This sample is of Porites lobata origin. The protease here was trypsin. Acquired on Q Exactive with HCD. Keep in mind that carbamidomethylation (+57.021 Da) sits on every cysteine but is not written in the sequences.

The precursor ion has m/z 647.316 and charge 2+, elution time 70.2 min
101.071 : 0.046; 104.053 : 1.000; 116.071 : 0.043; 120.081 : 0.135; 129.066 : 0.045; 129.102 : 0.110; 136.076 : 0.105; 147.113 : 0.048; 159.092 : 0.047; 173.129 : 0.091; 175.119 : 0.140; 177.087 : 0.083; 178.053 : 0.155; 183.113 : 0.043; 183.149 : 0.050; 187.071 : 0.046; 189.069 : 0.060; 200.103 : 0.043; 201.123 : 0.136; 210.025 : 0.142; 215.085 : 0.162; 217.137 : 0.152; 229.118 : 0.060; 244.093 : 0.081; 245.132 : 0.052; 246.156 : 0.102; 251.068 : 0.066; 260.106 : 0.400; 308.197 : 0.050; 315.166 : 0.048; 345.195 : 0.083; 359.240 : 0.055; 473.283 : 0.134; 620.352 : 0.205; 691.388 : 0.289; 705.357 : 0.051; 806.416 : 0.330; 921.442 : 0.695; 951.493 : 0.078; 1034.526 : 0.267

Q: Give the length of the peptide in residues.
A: Residues: 12.

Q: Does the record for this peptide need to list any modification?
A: Modifications to report: none.

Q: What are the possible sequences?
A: AGMLDDAFNLAR
Match confidence: very high, 99%
Other contenders: n/a

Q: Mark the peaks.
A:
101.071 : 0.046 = a2+; 104.053 : 1.000 = M immonium; 116.071 : 0.043 = ?; 120.081 : 0.135 = F immonium; 129.066 : 0.045 = b2+; 129.102 : 0.110 = ?; 136.076 : 0.105 = ?; 147.113 : 0.048 = ?; 159.092 : 0.047 = ?; 173.129 : 0.091 = ?; 175.119 : 0.140 = y1+; 177.087 : 0.083 = ?; 178.053 : 0.155 = ?; 183.113 : 0.043 = ?; 183.149 : 0.050 = ?; 187.071 : 0.046 = internal DA; 189.069 : 0.060 = internal GM; 200.103 : 0.043 = ?; 201.123 : 0.136 = internal LD-CO; 210.025 : 0.142 = ?; 215.085 : 0.162 = ?; 217.137 : 0.152 = internal ML-CO; 229.118 : 0.060 = internal LD; 244.093 : 0.081 = ?; 245.132 : 0.052 = internal ML; 246.156 : 0.102 = y2+; 251.068 : 0.066 = ?; 260.106 : 0.400 = b3+; 308.197 : 0.050 = ?; 315.166 : 0.048 = ?; 345.195 : 0.083 = ?; 359.240 : 0.055 = y3+; 473.283 : 0.134 = y4+; 620.352 : 0.205 = y5+; 691.388 : 0.289 = y6+; 705.357 : 0.051 = ?; 806.416 : 0.330 = y7+; 921.442 : 0.695 = y8+; 951.493 : 0.078 = ?; 1034.526 : 0.267 = y9+

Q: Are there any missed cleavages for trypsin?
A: It has none.

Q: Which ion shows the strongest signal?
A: That's M immonium at m/z 104.053, in other words the immonium ion of methionine.

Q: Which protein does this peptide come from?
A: Aminopeptidase (PLOB_00050106, A0ABN8Q337), residues 628 to 639.

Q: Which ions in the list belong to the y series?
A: y1, y2, y3, y4, y5, y6, y7, y8 and y9.